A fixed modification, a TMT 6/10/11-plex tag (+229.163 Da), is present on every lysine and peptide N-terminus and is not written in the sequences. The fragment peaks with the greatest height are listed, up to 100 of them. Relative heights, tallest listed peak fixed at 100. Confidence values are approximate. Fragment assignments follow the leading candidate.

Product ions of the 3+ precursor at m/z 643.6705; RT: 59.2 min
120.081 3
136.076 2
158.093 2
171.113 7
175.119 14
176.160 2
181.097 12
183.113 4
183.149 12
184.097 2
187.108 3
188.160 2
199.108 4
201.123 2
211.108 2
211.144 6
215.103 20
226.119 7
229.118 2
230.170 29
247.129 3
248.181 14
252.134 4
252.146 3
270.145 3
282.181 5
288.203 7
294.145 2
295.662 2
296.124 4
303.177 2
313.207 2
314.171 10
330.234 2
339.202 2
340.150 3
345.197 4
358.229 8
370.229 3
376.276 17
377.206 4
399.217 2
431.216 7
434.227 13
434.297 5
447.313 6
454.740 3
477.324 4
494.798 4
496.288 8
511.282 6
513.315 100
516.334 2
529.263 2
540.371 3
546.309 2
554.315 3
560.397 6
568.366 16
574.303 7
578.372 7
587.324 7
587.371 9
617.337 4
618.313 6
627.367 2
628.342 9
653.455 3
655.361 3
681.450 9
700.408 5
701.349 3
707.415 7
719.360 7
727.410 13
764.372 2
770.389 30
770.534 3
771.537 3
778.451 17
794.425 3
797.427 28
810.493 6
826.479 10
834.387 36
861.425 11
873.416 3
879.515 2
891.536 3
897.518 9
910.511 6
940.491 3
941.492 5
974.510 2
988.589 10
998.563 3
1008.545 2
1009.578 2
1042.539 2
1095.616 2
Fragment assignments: y1 at 175.119; y2 at 288.203; y4 at 513.315; y5 at 628.342; y6 at 727.410; y7 at 826.479; y8 at 897.518; y9 at 998.563; y10 at 1095.616; b1 at 377.206; b2 at 434.227; b4 at 618.313; b5 at 719.360; b6 at 834.387; y1-NH3 at 158.093; y4-NH3 at 496.288; b2-CH4SO at 370.229; b4-CH4SO at 554.315; b5-CH4SO at 655.361; b5-H2O at 701.349; b6-CH4SO at 770.389; PTA-H2O internal at 252.134; PTA internal at 270.145; VVD internal at 314.171; PQL internal at 339.202; tag ion at 230.170
Proposed sequence: M[Oxidation]GPSTDPTAVVDPQLR (99%)
Chemical formula: C79[13C]4H138N21[15N]O28S | Calculated monoisotopic mass: 1927.9876 Da | Error: +1.1 ppm | Cleavages seen: 13 of 15 | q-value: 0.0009 | Protein: GH11762p (Dmel\CG9512, Q9VY05) | Measured neutral mass: 1927.990 Da | Order not fixed by the main ion series: P3-S4, P13-Q14

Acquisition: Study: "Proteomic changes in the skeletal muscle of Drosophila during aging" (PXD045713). Source organism: Drosophila melanogaster. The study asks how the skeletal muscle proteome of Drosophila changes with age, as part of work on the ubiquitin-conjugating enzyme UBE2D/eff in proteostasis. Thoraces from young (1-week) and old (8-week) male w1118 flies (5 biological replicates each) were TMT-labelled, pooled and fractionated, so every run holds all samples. Sample conditions: run type: fraction series; strain: w1118; material: thorax (skeletal muscle), male; mixed conditions: age 1 week and 8 weeks; fraction: 13. Cleaved with trypsin. Spectra from Orbitrap Fusion, fragmentation method HCD.